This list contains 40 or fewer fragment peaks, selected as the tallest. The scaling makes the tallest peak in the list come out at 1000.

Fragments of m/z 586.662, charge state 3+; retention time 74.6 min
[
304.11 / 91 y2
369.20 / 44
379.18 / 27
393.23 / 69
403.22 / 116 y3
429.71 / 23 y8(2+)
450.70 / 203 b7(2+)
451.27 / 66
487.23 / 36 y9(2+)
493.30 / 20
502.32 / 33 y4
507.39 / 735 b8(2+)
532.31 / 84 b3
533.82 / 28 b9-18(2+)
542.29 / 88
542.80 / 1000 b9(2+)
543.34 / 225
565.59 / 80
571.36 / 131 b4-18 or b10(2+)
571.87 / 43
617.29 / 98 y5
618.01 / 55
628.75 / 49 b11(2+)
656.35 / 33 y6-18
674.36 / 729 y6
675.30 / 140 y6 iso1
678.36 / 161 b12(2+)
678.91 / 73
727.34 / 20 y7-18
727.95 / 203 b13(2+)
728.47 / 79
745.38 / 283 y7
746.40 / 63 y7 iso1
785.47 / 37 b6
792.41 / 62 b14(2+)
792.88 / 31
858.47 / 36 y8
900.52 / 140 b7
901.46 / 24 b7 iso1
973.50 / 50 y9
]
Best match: [+304.2071]-AGVGPVDLAGDVVER [0.99]
Modifications: a TMTpro tag on the N-terminus | Formula: C70[13C]7H129N19[15N]2O25 | Theoretical neutral mass: 1756.9644 Da | Share of listed intensity explained: 84% | Bonds covered: 10 of 14 | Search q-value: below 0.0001 | Source protein: Putative two-component system response regulator (KY5_3337c, A0A291QA55) | Neutral mass: 1756.964 Da | Order taken from the database: A1-V3, G4-V6

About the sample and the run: organism=Streptomyces formicae. Digestion enzyme: trypsin. Instrument: Orbitrap Eclipse; fragmentation: CID. Fragment tolerance: 0.5 m/z.